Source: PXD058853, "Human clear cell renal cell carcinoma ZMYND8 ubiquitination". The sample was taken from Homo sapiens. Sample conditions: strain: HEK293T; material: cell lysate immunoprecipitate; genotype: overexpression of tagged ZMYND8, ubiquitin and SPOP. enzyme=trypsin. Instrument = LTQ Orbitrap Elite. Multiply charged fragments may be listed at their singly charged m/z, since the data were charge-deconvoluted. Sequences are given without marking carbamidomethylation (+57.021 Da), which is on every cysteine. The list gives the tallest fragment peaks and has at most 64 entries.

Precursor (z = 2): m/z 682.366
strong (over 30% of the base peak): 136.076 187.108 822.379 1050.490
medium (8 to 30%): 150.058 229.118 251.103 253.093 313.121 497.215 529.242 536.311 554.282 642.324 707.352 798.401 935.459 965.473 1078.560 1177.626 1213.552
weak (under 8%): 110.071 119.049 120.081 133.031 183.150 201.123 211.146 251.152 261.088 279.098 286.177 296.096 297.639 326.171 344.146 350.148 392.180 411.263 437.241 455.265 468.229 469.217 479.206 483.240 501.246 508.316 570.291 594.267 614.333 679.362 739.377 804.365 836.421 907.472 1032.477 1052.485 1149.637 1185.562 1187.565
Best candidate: DYLHLPPEIVPA
Probability: 0.99
Modified residues: none
Formula: C65H98N14O18
Monoisotopic mass: 1362.7184 Da
Matched intensity: 49%
Bonds covered: 8 of 11
Neutral mass: 1362.717 Da
Termini: one end was not made by the enzyme
Residues the ladder does not order: D1-Y2, P7-E8, P11-A12
Assigned peaks:
y2	187.108
y3	286.177
b2	279.098
b3	392.180
b4	529.242
b5	642.324
b6	739.377
b8	965.473
b8^2	483.240
b9	1078.560
b10	1177.626
b2-H2O	261.088
a2	251.103
a4	501.246
a5	614.333
a10	1149.637
int(LP-CO)	183.150
int(LP)	211.146
int(LH)	251.152
int(LPPE)	437.241
int(PPEIV)	536.311
imm. H	110.071
imm. Y	136.076